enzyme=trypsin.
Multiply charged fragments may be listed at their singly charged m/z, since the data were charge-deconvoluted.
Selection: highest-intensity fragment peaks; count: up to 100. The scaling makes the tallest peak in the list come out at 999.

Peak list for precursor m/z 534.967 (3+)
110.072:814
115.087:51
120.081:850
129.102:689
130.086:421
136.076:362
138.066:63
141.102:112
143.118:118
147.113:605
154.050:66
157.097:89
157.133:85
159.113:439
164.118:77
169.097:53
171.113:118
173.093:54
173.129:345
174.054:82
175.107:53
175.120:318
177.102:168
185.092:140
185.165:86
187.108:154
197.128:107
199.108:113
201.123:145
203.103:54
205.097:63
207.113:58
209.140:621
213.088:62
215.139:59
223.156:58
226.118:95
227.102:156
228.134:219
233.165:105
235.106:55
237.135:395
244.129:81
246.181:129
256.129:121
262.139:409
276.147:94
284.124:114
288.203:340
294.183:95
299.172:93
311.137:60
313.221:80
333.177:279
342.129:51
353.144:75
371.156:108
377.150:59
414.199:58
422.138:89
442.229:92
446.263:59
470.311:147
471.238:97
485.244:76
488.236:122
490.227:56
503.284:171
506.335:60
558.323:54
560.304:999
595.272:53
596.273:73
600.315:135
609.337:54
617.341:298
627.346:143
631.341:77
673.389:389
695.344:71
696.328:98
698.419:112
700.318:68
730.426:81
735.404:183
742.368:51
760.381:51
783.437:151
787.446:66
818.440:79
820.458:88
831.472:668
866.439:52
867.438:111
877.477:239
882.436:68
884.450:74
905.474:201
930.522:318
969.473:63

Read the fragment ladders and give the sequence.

The precursor ion at m/z 534.967 carries charge 3+, so its neutral mass is 1601.879 Da.

y ions read from the C-terminal end; the starting point is water plus a proton (19.018):
y1 147.113: +128.095 = K
y2 262.139: +115.026 = D
y3 333.177: +71.038 = A
y4 446.263: +113.086 = L/I
y5 503.284: +57.021 = G
y6 560.304: +57.020 = G
y7 673.389: +113.085 = L/I
y8 820.458: +147.069 = F
y9 877.477: +57.019 = G
Gap between the last y ion and the whole peptide (MH+): 725.41 = residues left unassigned

b ladder from the N-terminus, baseline proton = 1.007:
b? 627.346: +626.339 = residues left unassigned
b? 783.437: +156.091 = a gap that fits R, or G + V (order open)

From b 627.346, y 877.477 and the neutral mass: 99.07 = V

So far the sequence reads (626.339 Da)VGFLGGLADK, with masses in place of the unread parts. L = Leu or Ile.

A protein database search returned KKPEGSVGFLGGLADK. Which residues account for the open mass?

626.339 Da is KKPEGS, whose residues add up to 626.339.
The whole peptide comes to 1601.878 Da, against 1601.879 measured.

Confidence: secure, 99%
Peak assignments: 120.08 Imm-F | 129.10 b2++ | 130.09 y1-NH3 | 147.11 y1 | 228.13 LGG internal | 244.13 y2-H2O | 262.14 y2 | 284.12 PEG internal | 299.17 GGLA internal | 333.18 y3 | 371.16 PEGS internal | 446.26 y4 | 503.28 y5 | 560.30 y6 | 609.34 b6-H2O | 627.35 b6 | 673.39 y7 | 783.44 b8 | 820.46 y8 | 877.48 y9